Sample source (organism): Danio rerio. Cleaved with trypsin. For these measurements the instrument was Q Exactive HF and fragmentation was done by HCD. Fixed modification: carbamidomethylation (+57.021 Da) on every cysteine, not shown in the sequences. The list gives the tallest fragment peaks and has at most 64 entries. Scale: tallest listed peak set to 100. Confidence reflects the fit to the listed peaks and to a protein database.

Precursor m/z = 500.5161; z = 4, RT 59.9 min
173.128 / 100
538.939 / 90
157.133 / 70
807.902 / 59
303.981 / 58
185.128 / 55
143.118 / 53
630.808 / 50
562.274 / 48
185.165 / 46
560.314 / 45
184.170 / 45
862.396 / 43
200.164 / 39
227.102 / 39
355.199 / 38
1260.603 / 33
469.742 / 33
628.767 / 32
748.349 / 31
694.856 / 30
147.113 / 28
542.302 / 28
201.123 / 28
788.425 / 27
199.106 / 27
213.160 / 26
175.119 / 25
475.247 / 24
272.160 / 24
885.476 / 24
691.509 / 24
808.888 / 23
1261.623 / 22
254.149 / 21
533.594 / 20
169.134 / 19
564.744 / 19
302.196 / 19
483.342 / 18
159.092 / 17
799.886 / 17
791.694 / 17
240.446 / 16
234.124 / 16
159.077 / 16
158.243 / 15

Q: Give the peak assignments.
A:
175.119: y1 +R
475.247: y3 +HY
562.274: y4 +S
748.349: y5 +W
862.396: y6 +N
1260.603: y10
630.808: y10(2+)
694.856: y11(2+) +K
807.902: y13(2+) +PE
538.939: y13(3+)
185.128: b2 +LA
272.160: b3 +S
254.149: b3-H2O
157.133: a2
159.077: int. AS
173.128: int. SL-CO
199.106: int. PE-CO
201.123: int. SL
227.102: int. PE
355.199: int. PEK
159.092: imm W

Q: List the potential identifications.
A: LASLPEKPSTINWSHYR (secure, 99%)

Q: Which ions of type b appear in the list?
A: b2 and b3.